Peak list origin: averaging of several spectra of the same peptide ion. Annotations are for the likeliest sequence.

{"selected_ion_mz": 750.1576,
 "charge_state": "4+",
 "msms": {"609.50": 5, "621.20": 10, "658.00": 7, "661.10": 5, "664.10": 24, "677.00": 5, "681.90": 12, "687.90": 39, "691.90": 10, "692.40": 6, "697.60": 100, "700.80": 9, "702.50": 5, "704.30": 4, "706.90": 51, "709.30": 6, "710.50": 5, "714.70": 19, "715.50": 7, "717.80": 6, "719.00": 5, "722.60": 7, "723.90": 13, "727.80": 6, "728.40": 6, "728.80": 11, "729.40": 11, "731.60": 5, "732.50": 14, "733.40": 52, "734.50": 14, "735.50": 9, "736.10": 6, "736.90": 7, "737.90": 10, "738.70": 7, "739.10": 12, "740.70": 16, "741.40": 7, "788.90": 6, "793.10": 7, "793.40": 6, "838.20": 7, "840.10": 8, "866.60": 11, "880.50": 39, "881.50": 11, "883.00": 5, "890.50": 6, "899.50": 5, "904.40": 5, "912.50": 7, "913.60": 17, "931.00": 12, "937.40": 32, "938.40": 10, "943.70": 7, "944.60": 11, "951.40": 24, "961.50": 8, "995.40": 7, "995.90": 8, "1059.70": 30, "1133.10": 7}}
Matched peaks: b_17 3+ (621.20), b_19 3+ (687.90), b_13 2+ (691.90), y_6 (733.40), y_6 M+1 (734.50), b_15 2+ (793.10), b_16 2+ (866.60), y_7 (880.50), y_7 M+1 (881.50), b_17 2+ (931.00), y_8 (937.40), y_8 M+1 (938.40), b_9-NH3 (944.60), b_9 (961.50), b_18 2+ (995.90), b_20 2+ (1059.70), b_21 2+ (1133.10)
Proposed sequence: EIVVHGLNVPKPVTTFEEAGFPNYVLK [probable]
Modified residues: none | Chemical formula: C141H217N33O39 | Calculated mass: 2996.6011 Da | From protein: ATP-dependent RNA helicase dbp2 (dbp2, P24782) | Position in protein: 109-135 | Order not fixed by the main ion series: E1-V9, P10-V13, P22-K27

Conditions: The sample was prepared from Schizosaccharomyces pombe. The fragmentation method was CID. Fragment masses are of low resolution, good to about 0.5 m/z.